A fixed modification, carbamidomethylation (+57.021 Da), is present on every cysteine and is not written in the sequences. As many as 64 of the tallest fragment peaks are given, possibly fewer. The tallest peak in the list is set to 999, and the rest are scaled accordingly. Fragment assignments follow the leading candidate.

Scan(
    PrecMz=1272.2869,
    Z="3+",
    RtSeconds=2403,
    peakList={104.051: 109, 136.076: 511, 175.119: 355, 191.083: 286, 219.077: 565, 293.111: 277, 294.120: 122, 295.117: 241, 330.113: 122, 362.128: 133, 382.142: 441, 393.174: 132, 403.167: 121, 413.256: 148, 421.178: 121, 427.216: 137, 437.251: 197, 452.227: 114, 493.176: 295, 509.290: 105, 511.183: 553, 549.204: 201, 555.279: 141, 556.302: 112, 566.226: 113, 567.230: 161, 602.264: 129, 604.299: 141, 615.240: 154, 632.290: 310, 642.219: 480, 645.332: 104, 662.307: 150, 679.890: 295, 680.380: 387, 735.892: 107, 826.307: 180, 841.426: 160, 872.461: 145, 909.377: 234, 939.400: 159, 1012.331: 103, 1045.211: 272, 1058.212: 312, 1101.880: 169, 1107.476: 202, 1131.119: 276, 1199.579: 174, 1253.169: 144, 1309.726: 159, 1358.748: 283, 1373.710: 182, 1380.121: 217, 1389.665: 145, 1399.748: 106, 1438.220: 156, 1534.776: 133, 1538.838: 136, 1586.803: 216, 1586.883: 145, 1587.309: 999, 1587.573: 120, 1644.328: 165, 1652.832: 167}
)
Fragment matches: 175.119 -> y_1, 437.251 -> y_3, 645.332 -> y_5, 872.461 -> y_7, 1358.748 -> y_11, 679.890 -> y_11 2+, 1131.119 -> y_18 2+, 1373.710 -> y_22 2+, 1438.220 -> y_23 2+, 1586.803 -> y_26 2+, 219.077 -> b_2, 382.142 -> b_3, 511.183 -> b_4, 642.219 -> b_5, 826.307 -> b_7, 939.400 -> b_8, 493.176 -> b_4-H2O, 191.083 -> a_2, 293.111 -> YE internal, 427.216 -> PSLE internal, 555.279 -> PSLEQ internal, 104.051 -> imm M, 136.076 -> imm Y, 1587.309 -> y_26 2+ isotope
Candidate: SMYEMPSLEQDLEQLYQELQPLYLNLHAYVR isolated at M+1 - 65%; or SMYEMPSLEQ(deam)DLEQLYQELQPLYLNLHAYVR - 5%

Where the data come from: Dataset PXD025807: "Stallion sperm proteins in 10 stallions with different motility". Species of origin: Equus caballus. The sample: material: spermatozoa; method: reversed-phase UHPLC, positive ESI, Q-TOF, auto MS/MS, label-free. The peptides result from digestion with trypsin. Ion dissociation was performed by CID.